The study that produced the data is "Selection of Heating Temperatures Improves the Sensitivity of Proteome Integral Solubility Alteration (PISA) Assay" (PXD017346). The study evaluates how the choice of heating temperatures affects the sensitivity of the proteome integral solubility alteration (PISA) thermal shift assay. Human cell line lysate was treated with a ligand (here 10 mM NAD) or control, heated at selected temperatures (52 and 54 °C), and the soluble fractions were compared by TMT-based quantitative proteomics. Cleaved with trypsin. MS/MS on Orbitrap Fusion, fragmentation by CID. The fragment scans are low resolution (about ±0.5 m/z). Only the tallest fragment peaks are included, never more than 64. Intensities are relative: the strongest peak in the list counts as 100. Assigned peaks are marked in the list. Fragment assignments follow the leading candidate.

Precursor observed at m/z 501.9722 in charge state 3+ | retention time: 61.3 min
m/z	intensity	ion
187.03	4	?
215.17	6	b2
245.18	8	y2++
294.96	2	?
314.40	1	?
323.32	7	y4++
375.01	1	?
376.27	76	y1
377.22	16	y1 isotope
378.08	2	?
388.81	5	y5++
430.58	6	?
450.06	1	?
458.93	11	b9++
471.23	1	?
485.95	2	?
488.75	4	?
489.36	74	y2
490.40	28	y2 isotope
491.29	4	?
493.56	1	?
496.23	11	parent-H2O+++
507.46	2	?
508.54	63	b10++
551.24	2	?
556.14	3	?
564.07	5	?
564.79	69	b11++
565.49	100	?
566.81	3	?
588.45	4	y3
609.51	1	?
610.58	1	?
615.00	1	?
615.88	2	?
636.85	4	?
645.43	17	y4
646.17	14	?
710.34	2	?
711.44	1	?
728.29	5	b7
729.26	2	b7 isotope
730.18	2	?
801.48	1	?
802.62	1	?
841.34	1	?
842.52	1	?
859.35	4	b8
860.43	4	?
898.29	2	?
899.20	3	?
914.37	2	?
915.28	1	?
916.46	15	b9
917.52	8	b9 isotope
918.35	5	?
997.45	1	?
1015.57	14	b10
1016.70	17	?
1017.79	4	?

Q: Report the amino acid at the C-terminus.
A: Lysine, symbol K.

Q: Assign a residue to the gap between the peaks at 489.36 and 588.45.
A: Gap: 99.09 | Match: valine (V) | Residue mass: 99.07

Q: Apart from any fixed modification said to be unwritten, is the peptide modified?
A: Yes, it carries a TMT 6/10/11-plex tag on K12.

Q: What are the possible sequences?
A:
* TLATDILMGVLK[TMT6plex] | very high

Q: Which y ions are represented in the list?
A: y1, y2, y3, y4 and y5.

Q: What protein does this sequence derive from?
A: ATP-dependent RNA helicase DHX15 (DHX15, O43143), residues 266 to 277.

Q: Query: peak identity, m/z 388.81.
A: Ion: y5++. m/z: 388.81. Corresponds to the last 5 residues (MGVLK), charge 2+.